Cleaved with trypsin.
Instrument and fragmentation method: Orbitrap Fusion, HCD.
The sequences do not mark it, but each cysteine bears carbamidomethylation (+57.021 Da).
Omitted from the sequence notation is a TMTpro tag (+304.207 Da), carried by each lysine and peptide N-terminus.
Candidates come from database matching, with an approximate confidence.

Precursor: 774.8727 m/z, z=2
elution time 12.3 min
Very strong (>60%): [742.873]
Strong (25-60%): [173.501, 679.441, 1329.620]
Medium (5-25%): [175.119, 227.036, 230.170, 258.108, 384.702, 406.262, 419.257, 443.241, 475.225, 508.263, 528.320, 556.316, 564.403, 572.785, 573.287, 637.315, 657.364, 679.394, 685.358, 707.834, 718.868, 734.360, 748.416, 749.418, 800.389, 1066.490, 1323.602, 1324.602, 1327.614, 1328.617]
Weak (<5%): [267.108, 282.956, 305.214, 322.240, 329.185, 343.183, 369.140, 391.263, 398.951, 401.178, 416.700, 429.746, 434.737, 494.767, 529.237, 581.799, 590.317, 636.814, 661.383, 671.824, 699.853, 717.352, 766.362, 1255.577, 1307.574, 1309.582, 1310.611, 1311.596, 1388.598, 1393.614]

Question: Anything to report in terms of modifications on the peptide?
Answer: Yes. The peptide carries the following: oxidation on M4.

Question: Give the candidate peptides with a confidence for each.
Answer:
- NHEM(+15.99)LEGNER [99%]

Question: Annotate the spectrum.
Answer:
175.119	y1
305.214	tag ion
391.263	a1
401.178	y3-NH3
419.257	b1
475.225	y4
528.320	a2
556.316	b2
657.364	a3
685.358	b3
717.352	y6
742.873	parent-CH4SO(2+)
766.362	parent-NH3(2+)
800.389	y7-CH4SO
1066.490	y9-CH4SO

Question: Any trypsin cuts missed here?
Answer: No.

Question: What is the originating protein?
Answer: Glutamate receptor 2 (Gria2, P19491), residues 432 to 441.

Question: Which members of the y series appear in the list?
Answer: y1, y4 and y6.